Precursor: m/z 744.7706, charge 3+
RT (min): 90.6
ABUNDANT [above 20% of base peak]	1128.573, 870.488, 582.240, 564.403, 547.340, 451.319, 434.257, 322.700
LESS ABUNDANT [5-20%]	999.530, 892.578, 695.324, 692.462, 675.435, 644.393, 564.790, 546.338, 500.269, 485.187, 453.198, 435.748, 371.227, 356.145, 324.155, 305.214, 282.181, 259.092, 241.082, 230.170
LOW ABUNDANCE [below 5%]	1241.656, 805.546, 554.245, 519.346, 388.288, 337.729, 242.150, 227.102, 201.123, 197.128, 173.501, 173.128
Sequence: (+304.21)-ELPPEEELVSLQLK(+304.21)
Conf.: very high
PTMs: a TMTpro tag on the N-terminus and a TMTpro tag on K14; Molecular formula: C89[13C]14H172N18[15N]4O31; Error: -0.5 ppm; Bonds covered: 12 of 13; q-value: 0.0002; Protein match: Neuroligin-2 (Nlgn2, Q62888); Location: 736-749; Protein's organism: Rattus norvegicus; Residues whose order the peaks leave open: P4-E5
Explained peaks: int(SL-CO) (173.128), int(SL) (201.123), int(PE) (227.102), int(EE-H2O) (241.082), int(LQ) (242.150), int(EE) (259.092), intact tag (305.214), int(PPE) (324.155), int(PEE) (356.145), b1 (434.257), y1 (451.319), int(PPEE) (453.198), int(PEEE) (485.187), a2 (519.346), b2 (547.340), y2 (564.403), int(PPEEE) (582.240), b3 (644.393), y3-NH3 (675.435), y3 (692.462), int(PPEEEL) (695.324), y4 (805.546), b5 (870.488), y5 (892.578), b6 (999.530), b7 (1128.573), b8 (1241.656)

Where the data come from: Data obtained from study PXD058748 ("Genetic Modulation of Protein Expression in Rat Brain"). Source species: Rattus norvegicus. Sample details: material: whole brain. Proteins were proteolysed with trypsin. Instrument: Orbitrap Fusion, HCD.